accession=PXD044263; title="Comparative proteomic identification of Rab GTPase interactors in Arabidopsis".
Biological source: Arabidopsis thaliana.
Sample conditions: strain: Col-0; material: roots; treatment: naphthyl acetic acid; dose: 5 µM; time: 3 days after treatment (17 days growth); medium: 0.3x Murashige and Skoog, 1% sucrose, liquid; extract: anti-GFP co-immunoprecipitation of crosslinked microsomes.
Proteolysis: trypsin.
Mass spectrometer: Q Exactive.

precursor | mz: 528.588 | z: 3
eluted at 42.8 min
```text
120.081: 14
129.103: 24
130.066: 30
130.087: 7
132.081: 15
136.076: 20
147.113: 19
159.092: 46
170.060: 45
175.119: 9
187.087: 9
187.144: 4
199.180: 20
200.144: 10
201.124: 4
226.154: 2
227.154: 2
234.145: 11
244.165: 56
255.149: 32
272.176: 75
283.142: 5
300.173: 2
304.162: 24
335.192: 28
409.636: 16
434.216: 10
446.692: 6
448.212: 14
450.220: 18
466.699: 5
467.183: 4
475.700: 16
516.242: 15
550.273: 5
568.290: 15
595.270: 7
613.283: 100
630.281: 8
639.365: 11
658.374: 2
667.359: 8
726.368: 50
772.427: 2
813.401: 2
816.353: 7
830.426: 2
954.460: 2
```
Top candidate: RYFTVTGENPDER [99%]
Molecular formula: C68H102N20O24
Source protein: Syntaxin-121 (SYP121, Q9ZSD4)
Residues: 171-183
Organism: Arabidopsis thaliana
Measured neutral mass: 1582.742 Da
Labelled peaks: imm(F) = 120.08, imm(Y) = 136.08, y1 = 175.12, y2 = 304.16, b3-17 = 450.22, y4 = 516.24, b4-18 = 550.27, b4 = 568.29, y5 = 630.28, a5 = 639.37, b5 = 667.36, y7 = 816.35, b8 = 954.46